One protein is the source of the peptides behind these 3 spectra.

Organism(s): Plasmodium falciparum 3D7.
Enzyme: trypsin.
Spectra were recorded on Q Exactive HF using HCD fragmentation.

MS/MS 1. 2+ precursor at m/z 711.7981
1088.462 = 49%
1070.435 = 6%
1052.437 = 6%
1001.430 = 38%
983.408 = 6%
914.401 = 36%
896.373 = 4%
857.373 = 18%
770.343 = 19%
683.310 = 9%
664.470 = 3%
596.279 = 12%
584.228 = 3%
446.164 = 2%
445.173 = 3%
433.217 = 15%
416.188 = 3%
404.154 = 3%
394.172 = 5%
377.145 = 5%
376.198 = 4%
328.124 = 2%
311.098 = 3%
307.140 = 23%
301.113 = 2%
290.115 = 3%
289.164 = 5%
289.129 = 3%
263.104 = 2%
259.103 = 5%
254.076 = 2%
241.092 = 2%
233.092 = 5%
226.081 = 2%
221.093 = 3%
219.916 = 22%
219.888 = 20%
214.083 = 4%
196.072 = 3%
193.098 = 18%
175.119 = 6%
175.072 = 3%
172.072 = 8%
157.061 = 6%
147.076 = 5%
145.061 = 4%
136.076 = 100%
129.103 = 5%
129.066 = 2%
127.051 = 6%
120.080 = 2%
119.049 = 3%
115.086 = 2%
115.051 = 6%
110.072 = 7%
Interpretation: GGGYSSGSSSYGSGGR
Estimated probability: 0.99
Alternatives: none
Peaks accounted for:
* 115.05 = b2
* 127.05 = int SG-H2O
* 136.08 = Y immonium
* 145.06 = int SG
* 147.08 = int SS-CO
* 157.06 = int SS-H2O
* 172.07 = b3
* 175.07 = int SS
* 175.12 = y1
* 193.10 = int GY-CO
* 221.09 = int GY
* 259.10 = int GSGG
* 289.16 = y3
* 376.20 = y4
* 404.15 = b5-H2O
* 416.19 = y5-NH3
* 433.22 = y5
* 596.28 = y6
* 683.31 = y7
* 770.34 = y8
* 857.37 = y9
* 896.37 = y10-H2O
* 914.40 = y10
* 983.41 = y11-H2O
* 1001.43 = y11
* 1070.44 = y12-H2O
* 1088.46 = y12

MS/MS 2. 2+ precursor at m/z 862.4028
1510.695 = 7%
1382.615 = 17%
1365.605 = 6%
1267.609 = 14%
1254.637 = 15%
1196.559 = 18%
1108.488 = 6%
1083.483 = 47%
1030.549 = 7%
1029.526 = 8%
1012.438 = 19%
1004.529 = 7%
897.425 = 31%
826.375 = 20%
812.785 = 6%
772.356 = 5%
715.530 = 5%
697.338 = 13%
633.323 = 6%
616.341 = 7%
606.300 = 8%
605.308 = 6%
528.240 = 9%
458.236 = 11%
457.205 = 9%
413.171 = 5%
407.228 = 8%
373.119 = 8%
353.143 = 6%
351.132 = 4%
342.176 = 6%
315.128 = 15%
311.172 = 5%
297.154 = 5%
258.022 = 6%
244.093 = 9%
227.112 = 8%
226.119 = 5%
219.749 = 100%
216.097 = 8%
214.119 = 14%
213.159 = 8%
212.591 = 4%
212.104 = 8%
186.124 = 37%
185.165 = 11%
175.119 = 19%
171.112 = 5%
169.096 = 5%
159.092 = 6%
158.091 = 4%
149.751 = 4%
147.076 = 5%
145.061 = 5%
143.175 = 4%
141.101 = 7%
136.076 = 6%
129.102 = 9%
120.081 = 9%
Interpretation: NVQDAIADAEQRGEHA
Estimated probability: 0.99
Alternatives: none
Peaks accounted for:
* 186.12 = a2
* 214.12 = b2
* 216.10 = int QD-CO
* 227.11 = y2
* 244.09 = int QD
* 315.13 = int QDA
* 342.18 = b3
* 413.17 = y4
* 457.21 = b4
* 528.24 = b5
* 697.34 = y6
* 826.38 = y7
* 897.43 = y8
* 1012.44 = y9
* 1083.48 = y10
* 1196.56 = y11
* 1267.61 = y12
* 1365.61 = y13-NH3
* 1382.62 = y13
* 1510.70 = y14

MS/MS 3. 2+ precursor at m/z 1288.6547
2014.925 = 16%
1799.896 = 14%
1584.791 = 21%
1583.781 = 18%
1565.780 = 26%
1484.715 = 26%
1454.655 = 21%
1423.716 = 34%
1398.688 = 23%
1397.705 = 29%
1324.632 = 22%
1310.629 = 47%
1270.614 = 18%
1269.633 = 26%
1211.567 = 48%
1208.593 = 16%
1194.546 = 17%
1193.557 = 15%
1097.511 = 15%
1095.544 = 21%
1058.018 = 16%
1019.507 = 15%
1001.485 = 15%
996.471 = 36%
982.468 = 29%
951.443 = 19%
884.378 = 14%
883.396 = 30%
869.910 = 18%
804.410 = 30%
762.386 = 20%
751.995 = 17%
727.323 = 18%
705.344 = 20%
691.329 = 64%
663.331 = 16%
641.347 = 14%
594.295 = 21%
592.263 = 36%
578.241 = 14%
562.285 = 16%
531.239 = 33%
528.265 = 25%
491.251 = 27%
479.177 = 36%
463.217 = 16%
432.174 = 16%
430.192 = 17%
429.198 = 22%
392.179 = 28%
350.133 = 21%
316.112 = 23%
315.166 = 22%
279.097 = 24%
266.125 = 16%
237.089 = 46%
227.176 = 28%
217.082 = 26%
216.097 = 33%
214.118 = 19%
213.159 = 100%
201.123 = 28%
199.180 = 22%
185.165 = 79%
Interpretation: VLYDAEISQIHQSVTDTNVILSM
Estimated probability: 0.99
Alternatives: none
Peaks accounted for:
* 185.17 = a2
* 213.16 = b2
* 237.09 = y2
* 315.17 = int QSV
* 316.11 = int DAE
* 350.13 = int YDA
* 392.18 = int LYD
* 429.20 = int DAEI
* 430.19 = int DTNV
* 432.17 = int TDTN
* 463.22 = int LYDA
* 479.18 = int YDAE
* 491.25 = b4
* 562.29 = b5
* 663.33 = a6
* 691.33 = b6
* 804.41 = b7
* 1001.49 = b9-H2O
* 1019.51 = b9
* 1269.63 = b11
* 1397.71 = b12
* 1484.72 = b13
* 1565.78 = b14-H2O
* 1583.78 = b14
* 1584.79 = b14 isotope
* 1799.90 = b16

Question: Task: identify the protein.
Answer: Keratin, type II cytoskeletal 2 epidermal (KRT2, P35908, Homo sapiens).

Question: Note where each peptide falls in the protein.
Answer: VLYDAEISQIHQSVTDTNVILSM (315-337), NVQDAIADAEQRGEHA (419-434), GGGYSSGSSSYGSGGR (529-544).

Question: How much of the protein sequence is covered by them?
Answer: Coverage by residue: 55 of 639 (9%).